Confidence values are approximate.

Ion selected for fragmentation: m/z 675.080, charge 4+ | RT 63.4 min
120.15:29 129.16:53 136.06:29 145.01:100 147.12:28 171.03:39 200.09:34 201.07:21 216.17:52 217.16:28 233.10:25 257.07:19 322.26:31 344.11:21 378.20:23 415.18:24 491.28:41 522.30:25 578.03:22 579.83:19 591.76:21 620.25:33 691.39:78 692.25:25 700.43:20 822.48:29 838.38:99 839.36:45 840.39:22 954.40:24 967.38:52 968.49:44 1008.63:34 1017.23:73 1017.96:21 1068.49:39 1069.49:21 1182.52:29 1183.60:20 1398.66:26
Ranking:
- SGAQAIHPGYGFLSENTEFAELCKK - very strong
PTMs: none; Calculated monoisotopic mass: 2696.2905 Da; Bonds covered: 15 of 24; Measured neutral mass: 2696.291 Da; Residues the ladder does not order: S1-G2, I6-H7, P8-L13, S14-E15, C23-K24
Interpreted peaks:
120.15 29 F immonium
129.16 53 y1-H2O
136.06 29 Y immonium
145.01 100 b2
147.12 28 y1
171.03 39 ?
200.09 34 ?
201.07 21 ?
216.17 52 b3
217.16 28 ?
233.10 25 ?
257.07 19 y2-H2O
322.26 31 ?
344.11 21 b4
378.20 23 y3
415.18 24 b5
491.28 41 y4
522.30 25 ?
578.03 22 ?
579.83 19 ?
591.76 21 y10++
620.25 33 y5
691.39 78 y6
692.25 25 y6 isotope
700.43 20 ?
822.48 29 ?
838.38 99 y7
839.36 45 y7 isotope
840.39 22 ?
954.40 24 a10
967.38 52 y8
968.49 44 ?
1008.63 34 ?
1017.23 73 y18++
1017.96 21 ?
1068.49 39 y9
1069.49 21 y9 isotope
1182.52 29 y10
1183.60 20 y10 isotope
1398.66 26 y12

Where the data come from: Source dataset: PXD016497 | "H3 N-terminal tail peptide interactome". The biological source of the sample is Xenopus laevis. Sample conditions: material: egg extract; extract: biotinylated H3.3 N-terminal tail peptide pull-down, streptavidin beads. Proteolytic enzyme: trypsin. Fragment spectra were generated by HCD and measured on Orbitrap Fusion. Expect fragment mass errors of up to 0.5 m/z.